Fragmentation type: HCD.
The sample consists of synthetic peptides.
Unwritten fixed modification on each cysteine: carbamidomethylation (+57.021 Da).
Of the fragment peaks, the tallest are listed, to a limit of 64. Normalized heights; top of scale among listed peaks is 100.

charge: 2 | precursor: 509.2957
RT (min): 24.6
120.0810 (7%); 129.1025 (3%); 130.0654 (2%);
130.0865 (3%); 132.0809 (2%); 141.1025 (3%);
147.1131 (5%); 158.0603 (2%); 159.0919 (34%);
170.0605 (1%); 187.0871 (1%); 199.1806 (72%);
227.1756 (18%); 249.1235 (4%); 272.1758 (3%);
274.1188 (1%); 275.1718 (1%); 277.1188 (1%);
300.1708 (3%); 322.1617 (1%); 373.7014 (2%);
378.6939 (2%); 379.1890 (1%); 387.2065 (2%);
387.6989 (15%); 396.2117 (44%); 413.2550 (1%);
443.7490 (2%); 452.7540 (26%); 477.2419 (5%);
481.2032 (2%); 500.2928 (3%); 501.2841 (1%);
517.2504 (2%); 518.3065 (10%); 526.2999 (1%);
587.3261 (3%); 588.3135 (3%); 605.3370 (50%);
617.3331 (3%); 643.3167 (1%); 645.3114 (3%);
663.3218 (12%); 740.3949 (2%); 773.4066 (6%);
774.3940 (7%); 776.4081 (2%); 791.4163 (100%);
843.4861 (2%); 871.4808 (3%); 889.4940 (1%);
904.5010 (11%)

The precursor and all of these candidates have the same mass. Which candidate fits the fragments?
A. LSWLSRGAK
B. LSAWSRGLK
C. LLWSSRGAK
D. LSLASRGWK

Choice C (LLWSSRGAK).

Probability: 99%
Interpreted peaks: {"791.4163": "y7", "199.1806": "a2", "605.3370": "y6", "396.2117": "y7(2+)", "159.0919": "imm(W)", "452.7540": "y8(2+)", "227.1756": "b2", "387.6989": "y7-17(2+)", "904.5010": "y8", "518.3065": "y5", "774.3940": "y7-17", "773.4066": "y7-18", "147.1131": "y1", "129.1025": "y1-18", "130.0865": "y1-17", "588.3135": "y6-17", "500.2928": "b4", "272.1758": "internal LW-28", "300.1708": "internal LW", "871.4808": "b8", "517.2504": "internal WSSR", "387.2065": "y7-18(2+)", "843.4861": "a8", "443.7490": "y8-18(2+)", "275.1718": "y3", "413.2550": "b3", "501.2841": "y5-17", "274.1188": "internal WS"}